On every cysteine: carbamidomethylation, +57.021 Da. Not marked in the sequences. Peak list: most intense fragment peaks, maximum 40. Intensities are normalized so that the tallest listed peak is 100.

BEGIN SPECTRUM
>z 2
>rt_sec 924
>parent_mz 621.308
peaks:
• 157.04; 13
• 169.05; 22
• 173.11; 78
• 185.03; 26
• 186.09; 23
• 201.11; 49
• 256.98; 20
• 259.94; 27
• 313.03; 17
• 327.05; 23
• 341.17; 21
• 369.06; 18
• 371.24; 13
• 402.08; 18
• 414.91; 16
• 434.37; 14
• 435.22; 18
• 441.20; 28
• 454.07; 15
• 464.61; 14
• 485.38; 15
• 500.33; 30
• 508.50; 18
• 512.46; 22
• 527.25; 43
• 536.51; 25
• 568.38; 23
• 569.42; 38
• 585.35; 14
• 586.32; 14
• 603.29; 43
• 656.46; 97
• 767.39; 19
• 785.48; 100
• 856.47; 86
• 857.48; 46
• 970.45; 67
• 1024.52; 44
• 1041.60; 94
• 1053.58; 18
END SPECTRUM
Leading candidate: SLANAESQQQR(+10.01) (99%)
Cleavages seen: 9 of 10
Taxon: Homo sapiens
Measured neutral mass: 1240.601 Da
Peak labels: 173.11 is a2 | 185.03 is y1 | 201.11 is b2 | 313.03 is y2 | 369.06 is b4-NH3 | 441.20 is y3 | 512.46 is y9-H2O^2+ | 568.38 is b6-H2O | 569.42 is y4 | 586.32 is b6 | 656.46 is y5 | 767.39 is y6-H2O | 785.48 is y6 | 856.47 is y7 | 857.48 is y7 M+1 | 970.45 is y8 | 1041.60 is y9

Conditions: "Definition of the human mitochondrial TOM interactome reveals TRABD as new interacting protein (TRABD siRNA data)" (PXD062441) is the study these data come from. Sample source (organism): Homo sapiens. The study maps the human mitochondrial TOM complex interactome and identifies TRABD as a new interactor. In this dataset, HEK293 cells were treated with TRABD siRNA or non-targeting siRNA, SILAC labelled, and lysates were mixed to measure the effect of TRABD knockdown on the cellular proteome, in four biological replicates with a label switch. Sample conditions: strain: HEK293 Flp-In T-REx; material: whole cell lysate; medium: SILAC DMEM high glucose with 10% dialyzed FBS; time: 72 h after siRNA transfection; silac mix: TRABD siRNA versus non-targeting siRNA. The protein sample was treated with trypsin for digestion. Acquisition details: instrument Orbitrap Ascend, fragmentation HCD. Fragment masses are of low resolution, good to about 0.5 m/z.